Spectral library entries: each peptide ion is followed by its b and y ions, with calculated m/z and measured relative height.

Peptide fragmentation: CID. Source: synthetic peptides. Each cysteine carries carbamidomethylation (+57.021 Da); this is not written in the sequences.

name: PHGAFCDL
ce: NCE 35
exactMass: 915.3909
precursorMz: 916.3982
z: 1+
mz: [292.140, 363.178, 407.159, 510.246, 554.228, 625.265, 670.277, 682.286, 785.304, 819.345]
intensity: [3, 6, 9, 27, 12, 3, 44, 38, 100, 38]
label: ["b(3)", "b(4)", "y(3)", "b(5)", "y(4)", "y(5)", "b(6)", "y(6)", "b(7)", "y(7)"]

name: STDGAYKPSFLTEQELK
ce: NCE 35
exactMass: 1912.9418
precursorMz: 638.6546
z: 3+
mz: [189.087, 260.197, 304.114, 374.198, 389.239, 430.740, 432.173, 504.274, 517.298, 527.746, 584.288, 595.236, 596.316, 646.341, 660.364, 723.331, 741.896, 747.388, 763.362, 777.414, 805.925, 820.384, 827.883, 860.472, 863.438, 884.425, 907.416, 1054.484, 1167.568, 1191.626]
intensity: [2, 2, 2, 5, 1, 5, 4, 2, 5, 2, 4, 5, 6, 8, 3, 3, 34, 26, 2, 4, 30, 1, 4, 4, 100, 7, 1, 4, 2, 1]
label: ["b(2)", "y(2)", "b(3)", "y(6) 2+", "y(3)", "y(7) 2+", "b(5)", "y(8) 2+", "y(4)", "b(10) 2+", "b(11) 2+", "b(6)", "y(10) 2+", "y(5)", "y(11) 2+", "b(7)", "y(12) 2+", "y(6)", "b(14) 2+", "y(13) 2+", "y(14) 2+", "b(8)", "b(15) 2+", "y(7)", "y(15) 2+", "b(16) 2+", "b(9)", "b(10)", "b(11)", "y(10)"]

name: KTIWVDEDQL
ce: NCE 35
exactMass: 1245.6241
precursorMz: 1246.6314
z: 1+
mz: [504.230, 529.313, 619.257, 628.382, 718.325, 743.409, 872.451, 904.405, 987.478, 1017.489, 1115.537, 1118.536]
intensity: [2, 16, 11, 64, 9, 78, 41, 32, 100, 6, 32, 9]
label: ["y(4)", "b(4)", "y(5)", "b(5)", "y(6)", "b(6)", "b(7)", "y(7)", "b(8)", "y(8)", "b(9)", "y(9)"]

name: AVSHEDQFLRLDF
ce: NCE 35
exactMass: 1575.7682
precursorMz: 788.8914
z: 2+
mz: [395.204, 524.246, 550.298, 592.296, 639.273, 648.838, 660.323, 663.382, 703.839, 706.352, 753.373, 767.332, 810.451, 914.400, 938.509, 1027.484, 1053.536, 1182.579, 1183.585, 1319.638, 1406.670]
intensity: [3, 6, 16, 23, 13, 14, 18, 8, 45, 100, 4, 10, 9, 7, 16, 13, 22, 19, 12, 2, 3]
label: ["b(4)", "b(5)", "y(4)", "b(10) 2+", "b(6)", "b(11) 2+", "y(10) 2+", "y(5)", "y(11) 2+", "b(12) 2+", "y(12) 2+", "b(7)", "y(6)", "b(8)", "y(7)", "b(9)", "y(8)", "y(9)", "b(10)", "y(10)", "y(11)"]

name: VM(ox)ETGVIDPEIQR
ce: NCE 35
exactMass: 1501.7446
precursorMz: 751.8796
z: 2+
mz: [247.111, 303.178, 376.154, 416.262, 477.201, 534.223, 545.304, 628.828, 633.291, 642.357, 702.345, 757.384, 861.402, 870.468, 969.536, 1026.558, 1087.498, 1127.605, 1200.582, 1256.648, 1328.640]
intensity: [3, 4, 4, 5, 7, 6, 2, 2, 31, 100, 5, 10, 32, 61, 10, 19, 3, 13, 5, 20, 2]
label: ["b(2)", "y(2)", "b(3)", "y(3)", "b(4)", "b(5)", "y(4)", "y(11) 2+", "b(6)", "y(5)", "y(12) 2+", "y(6)", "b(8)", "y(7)", "y(8)", "y(9)", "b(10)", "y(10)", "b(11)", "y(11)", "b(12)"]

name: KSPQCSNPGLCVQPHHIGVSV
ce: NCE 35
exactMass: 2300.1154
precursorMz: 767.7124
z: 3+
mz: [304.187, 361.208, 401.679, 423.235, 441.246, 450.206, 474.292, 478.716, 487.264, 535.258, 536.799, 601.276, 611.351, 615.274, 616.814, 664.808, 673.356, 688.308, 701.867, 728.837, 748.410, 750.393, 777.364, 802.351, 807.414, 845.463, 850.930, 899.404, 914.422, 930.946, 956.425, 970.965, 973.521, 994.975, 999.475, 1043.501, 1049.010, 1069.510, 1072.590, 1087.017, 1092.526, 1229.540, 1232.620, 1328.609, 1345.704, 1456.667, 1499.779]
intensity: [1, 3, 1, 10, 3, 1, 6, 12, 3, 7, 6, 8, 16, 24, 13, 15, 9, 5, 7, 72, 10, 87, 2, 23, 4, 100, 7, 1, 27, 7, 43, 28, 11, 3, 21, 38, 49, 26, 17, 30, 4, 6, 14, 7, 2, 8, 2]
label: ["y(3)", "y(4)", "b(7) 2+", "y(8) 2+", "b(4)", "b(8) 2+", "y(5)", "b(9) 2+", "y(9) 2+", "b(10) 2+", "y(10) 2+", "b(5)", "y(6)", "b(11) 2+", "y(11) 2+", "b(12) 2+", "y(12) 2+", "b(6)", "y(13) 2+", "b(13) 2+", "y(7)", "y(14) 2+", "b(14) 2+", "b(7)", "y(15) 2+", "y(8)", "y(16) 2+", "b(8)", "b(16) 2+", "y(17) 2+", "b(9)", "b(17) 2+", "y(9)", "y(18) 2+", "b(18) 2+", "y(19) 2+", "b(19) 2+", "b(10)", "y(10)", "y(20) 2+", "b(20) 2+", "b(11)", "y(11)", "b(12)", "y(12)", "b(13)", "y(14)"]

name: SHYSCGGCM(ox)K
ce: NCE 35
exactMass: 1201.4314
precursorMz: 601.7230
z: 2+
mz: [225.098, 294.148, 388.162, 454.179, 475.194, 489.678, 511.200, 558.207, 568.222, 635.224, 692.246, 728.252, 749.267, 815.284, 909.298, 978.348, 1056.333]
intensity: [50, 2, 35, 3, 8, 1, 4, 17, 8, 4, 2, 12, 1, 55, 4, 100, 4]
label: ["b(2)", "y(2)", "b(3)", "y(3)", "b(4)", "y(8) 2+", "y(4)", "y(9) 2+", "y(5)", "b(5)", "b(6)", "y(6)", "b(7)", "y(7)", "b(8)", "y(8)", "b(9)"]

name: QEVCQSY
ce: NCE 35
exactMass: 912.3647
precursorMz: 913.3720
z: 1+
mz: [357.177, 397.172, 517.208, 557.202, 645.266, 656.271, 732.298]
intensity: [19, 21, 31, 100, 52, 45, 81]
label: ["b(3)", "y(3)", "b(4)", "y(4)", "b(5)", "y(5)", "b(6)"]

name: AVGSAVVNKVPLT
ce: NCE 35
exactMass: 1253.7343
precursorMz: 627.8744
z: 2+
mz: [228.134, 233.150, 315.166, 330.202, 386.203, 413.743, 429.271, 435.276, 463.277, 470.795, 485.272, 511.803, 514.311, 542.822, 557.366, 568.345, 584.340, 592.356, 671.409, 698.383, 770.477, 826.478, 869.545, 925.547, 1022.599, 1084.636, 1135.683]
intensity: [2, 2, 4, 52, 9, 12, 1, 2, 10, 2, 44, 19, 6, 56, 10, 84, 97, 11, 100, 3, 68, 3, 2, 78, 2, 6, 9]
label: ["b(3)", "y(2)", "b(4)", "y(3)", "b(5)", "b(9) 2+", "y(4)", "y(8) 2+", "b(10) 2+", "y(9) 2+", "b(6)", "b(11) 2+", "y(10) 2+", "y(11) 2+", "y(5)", "b(12) 2+", "b(7)", "y(12) 2+", "y(6)", "b(8)", "y(7)", "b(9)", "y(8)", "b(10)", "b(11)", "y(11)", "b(12)"]